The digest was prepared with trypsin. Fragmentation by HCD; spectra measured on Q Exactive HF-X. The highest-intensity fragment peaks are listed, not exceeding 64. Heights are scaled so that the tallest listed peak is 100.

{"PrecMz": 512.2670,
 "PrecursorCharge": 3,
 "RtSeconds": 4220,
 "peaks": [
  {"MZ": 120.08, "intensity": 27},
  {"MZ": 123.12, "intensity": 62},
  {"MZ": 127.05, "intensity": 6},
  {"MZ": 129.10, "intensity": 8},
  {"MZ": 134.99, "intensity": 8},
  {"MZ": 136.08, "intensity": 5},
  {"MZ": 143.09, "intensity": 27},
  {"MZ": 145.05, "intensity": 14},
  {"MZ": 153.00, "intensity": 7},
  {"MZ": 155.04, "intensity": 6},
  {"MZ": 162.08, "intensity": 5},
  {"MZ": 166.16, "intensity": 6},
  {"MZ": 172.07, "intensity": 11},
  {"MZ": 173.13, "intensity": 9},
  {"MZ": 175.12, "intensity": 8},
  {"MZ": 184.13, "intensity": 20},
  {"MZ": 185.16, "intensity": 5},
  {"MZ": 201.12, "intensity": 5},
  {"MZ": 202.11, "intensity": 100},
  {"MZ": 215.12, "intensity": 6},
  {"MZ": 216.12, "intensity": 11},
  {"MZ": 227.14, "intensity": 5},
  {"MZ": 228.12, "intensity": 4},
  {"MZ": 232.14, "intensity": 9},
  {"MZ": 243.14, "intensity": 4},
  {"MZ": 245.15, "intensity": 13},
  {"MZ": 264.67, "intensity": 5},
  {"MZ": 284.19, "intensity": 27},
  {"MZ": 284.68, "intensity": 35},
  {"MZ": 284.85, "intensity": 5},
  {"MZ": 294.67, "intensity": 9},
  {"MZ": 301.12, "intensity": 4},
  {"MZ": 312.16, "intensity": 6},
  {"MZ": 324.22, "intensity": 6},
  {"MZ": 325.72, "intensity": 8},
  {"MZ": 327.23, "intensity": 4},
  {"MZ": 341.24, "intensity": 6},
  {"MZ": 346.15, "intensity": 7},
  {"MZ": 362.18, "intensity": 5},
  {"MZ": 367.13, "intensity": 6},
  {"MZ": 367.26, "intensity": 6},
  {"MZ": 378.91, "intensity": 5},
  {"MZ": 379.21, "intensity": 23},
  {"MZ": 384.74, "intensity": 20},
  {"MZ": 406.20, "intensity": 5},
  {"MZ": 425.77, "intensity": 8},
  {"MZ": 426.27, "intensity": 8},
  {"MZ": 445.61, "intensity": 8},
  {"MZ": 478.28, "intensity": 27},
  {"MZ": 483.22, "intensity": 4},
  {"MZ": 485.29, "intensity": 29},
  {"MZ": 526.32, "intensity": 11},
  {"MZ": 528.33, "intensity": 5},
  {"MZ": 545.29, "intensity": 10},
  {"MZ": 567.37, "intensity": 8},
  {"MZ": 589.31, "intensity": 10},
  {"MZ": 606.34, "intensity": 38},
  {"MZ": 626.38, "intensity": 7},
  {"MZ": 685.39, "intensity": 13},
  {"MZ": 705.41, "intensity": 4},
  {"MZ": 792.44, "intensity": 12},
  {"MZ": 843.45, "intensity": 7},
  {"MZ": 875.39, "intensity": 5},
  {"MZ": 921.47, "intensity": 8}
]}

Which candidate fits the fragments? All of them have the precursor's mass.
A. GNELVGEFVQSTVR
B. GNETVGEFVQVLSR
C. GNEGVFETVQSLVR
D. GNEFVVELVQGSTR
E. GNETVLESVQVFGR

(E)
Totals of matched b and y ions: 3 for A, 3 for B, 3 for C, 3 for D and 10 for E.

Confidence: firm, 99%
Fragment annotation: 175.12 y1, 232.14 y2, 379.21 y3, 478.28 y4, 606.34 y5, 705.41 y6, 792.44 y7, 921.47 y8, 172.07 b2, 301.12 b3, 215.12 y2-NH3, 362.18 y3-NH3, 589.31 y5-NH3, 155.04 b2-NH3, 483.22 b5-H2O, 120.08 imm. F